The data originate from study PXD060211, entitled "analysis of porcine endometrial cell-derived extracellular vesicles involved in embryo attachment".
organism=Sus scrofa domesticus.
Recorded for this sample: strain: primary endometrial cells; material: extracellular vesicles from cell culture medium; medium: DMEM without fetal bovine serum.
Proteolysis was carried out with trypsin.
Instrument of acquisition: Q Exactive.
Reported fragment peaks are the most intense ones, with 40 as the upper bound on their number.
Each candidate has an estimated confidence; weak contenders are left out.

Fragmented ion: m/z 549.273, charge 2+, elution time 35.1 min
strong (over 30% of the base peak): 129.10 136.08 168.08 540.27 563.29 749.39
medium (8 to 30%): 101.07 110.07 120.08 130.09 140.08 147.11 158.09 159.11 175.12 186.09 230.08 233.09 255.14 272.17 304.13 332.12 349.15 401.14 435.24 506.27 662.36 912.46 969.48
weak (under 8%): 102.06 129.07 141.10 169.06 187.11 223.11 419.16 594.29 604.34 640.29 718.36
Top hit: QGYSVGAYPR
Reliability: confident
Mods: none
Theoretical neutral mass: 1096.5302 Da
Share of listed intensity explained: 72%
Bond coverage: 9 of 9
Observed mass: 1096.531 Da
Fragment assignments: y5 (563.29), immonium Y (136.08), y7 (749.39), b2-H2O (168.08), precursor-H2O²⁺ (540.27), y2-NH3 (255.14), y8 (912.46), y6 (662.36), y2 (272.17), y1 (175.12), b2 (186.09), y9 (969.48), a1 (101.07), b3-NH3 (332.12), y4 (506.27), a2 (158.09), b3 (349.15), y3 (435.24), int SV-CO (159.11), b4-NH3 (419.16), int GA (129.07), b2-NH3 (169.06), int SV (187.11)